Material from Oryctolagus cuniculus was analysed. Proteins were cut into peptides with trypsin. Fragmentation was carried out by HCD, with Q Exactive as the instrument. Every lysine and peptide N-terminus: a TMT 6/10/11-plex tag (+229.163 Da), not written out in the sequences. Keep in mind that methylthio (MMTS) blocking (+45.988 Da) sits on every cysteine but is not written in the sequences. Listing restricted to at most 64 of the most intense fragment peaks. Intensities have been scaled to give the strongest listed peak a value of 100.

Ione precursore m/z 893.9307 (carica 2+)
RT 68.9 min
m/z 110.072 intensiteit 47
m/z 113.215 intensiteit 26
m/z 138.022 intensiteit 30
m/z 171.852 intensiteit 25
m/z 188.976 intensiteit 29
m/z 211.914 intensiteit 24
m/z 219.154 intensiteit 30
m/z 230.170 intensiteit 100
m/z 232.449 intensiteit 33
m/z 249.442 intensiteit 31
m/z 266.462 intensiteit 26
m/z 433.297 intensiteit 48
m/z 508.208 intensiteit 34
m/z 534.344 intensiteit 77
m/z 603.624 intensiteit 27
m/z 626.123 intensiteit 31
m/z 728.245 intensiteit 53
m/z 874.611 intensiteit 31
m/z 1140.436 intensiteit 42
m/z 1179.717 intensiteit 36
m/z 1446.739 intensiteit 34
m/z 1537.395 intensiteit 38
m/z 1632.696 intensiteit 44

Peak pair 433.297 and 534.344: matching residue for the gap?
A gap of 101.047 fits threonine (T), residue mass 101.048.

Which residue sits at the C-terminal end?
Residue: lysine (K).

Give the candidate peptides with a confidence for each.
CEACHQFITGK
Est. probability: 0.99
Not ruled out: -

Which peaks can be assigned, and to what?
230.17: cleaved tag, 534.34: y3, 728.25: b4, 433.30: y2, 110.07: immonium H, 1140.44: b7, 508.21: b2

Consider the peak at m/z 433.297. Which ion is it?
It is y2 at m/z 433.297: the last 2 residues (GK), charge 1+.

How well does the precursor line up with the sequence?
Since the calculated m/z is 893.9293, the error works out to +1.6 ppm.

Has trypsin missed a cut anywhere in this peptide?
There are none.